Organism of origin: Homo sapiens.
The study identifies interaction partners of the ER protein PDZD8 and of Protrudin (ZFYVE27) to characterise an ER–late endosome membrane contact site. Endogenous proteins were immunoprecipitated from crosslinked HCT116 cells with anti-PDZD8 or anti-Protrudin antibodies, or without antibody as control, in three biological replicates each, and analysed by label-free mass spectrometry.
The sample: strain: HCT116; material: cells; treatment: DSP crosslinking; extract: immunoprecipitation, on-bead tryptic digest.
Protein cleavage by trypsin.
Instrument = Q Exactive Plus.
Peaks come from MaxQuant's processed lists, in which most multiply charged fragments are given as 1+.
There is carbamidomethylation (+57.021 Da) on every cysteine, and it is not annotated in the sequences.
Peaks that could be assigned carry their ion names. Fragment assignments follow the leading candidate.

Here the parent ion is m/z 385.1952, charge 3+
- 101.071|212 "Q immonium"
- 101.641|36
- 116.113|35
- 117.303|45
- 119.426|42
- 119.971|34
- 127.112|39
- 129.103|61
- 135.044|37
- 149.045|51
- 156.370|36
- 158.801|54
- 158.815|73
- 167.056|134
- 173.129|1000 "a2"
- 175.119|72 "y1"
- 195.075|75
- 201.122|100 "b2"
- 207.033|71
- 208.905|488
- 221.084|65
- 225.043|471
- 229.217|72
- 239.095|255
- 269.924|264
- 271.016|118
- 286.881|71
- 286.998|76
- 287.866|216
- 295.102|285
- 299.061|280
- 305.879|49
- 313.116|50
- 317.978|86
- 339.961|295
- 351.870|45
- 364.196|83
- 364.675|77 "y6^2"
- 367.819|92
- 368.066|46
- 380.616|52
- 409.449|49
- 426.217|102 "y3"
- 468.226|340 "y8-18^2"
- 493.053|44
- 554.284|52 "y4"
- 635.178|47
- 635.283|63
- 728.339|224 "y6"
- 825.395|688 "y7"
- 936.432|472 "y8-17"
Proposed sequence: SLQPSSQNHR, high
Mods: none
Elemental formula: C46H76N18O17
Monoisotopic mass: 1152.5636 Da
Error: +0.2 ppm
Matched intensity: 43%
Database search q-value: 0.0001
Protein's organism: Homo sapiens
Measured neutral mass: 1152.564 Da
Residues the ladder does not order: S1-L2, N8-H9